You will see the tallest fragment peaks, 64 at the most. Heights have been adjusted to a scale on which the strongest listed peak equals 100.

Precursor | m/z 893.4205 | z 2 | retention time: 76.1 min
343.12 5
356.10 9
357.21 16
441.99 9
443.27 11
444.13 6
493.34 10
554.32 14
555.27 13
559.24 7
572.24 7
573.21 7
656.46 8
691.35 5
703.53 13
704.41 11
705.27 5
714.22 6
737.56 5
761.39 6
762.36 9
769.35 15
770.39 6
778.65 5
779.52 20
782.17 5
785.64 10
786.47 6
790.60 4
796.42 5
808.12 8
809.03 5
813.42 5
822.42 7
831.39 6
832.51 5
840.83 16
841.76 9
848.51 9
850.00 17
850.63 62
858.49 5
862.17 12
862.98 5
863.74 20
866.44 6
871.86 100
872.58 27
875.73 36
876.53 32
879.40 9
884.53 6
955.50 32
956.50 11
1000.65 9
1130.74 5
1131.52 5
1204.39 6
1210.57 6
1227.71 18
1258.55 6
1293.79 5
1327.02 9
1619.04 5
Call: TDAGDVTK(carb)GELYTNMK (prob. 0.40) or something unlisted (prob. 0.60)
Fragment matches:
  493.34 y4
  656.46 y5
  769.35 y6
  955.50 y8
  1227.71 y10
  785.64 y14²⁺
  559.24 b6
  831.39 b8
  1130.74 b11
  1293.79 b12
  1210.57 y10-NH3
  813.42 b8-H2O
  884.53 prec-H2O²⁺
  770.39 y6+i
  956.50 y8+i

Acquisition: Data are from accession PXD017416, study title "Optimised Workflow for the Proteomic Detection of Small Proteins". Species sampled: Bacillus subtilis subsp. subtilis str. 168. Conditions of this sample: strain: 168 trp+; material: cells; extract: Lys-C digest; method: LTQ Orbitrap Elite, CID. The technique used to fragment the peptides was CID. Expect fragment mass errors of up to 0.5 m/z.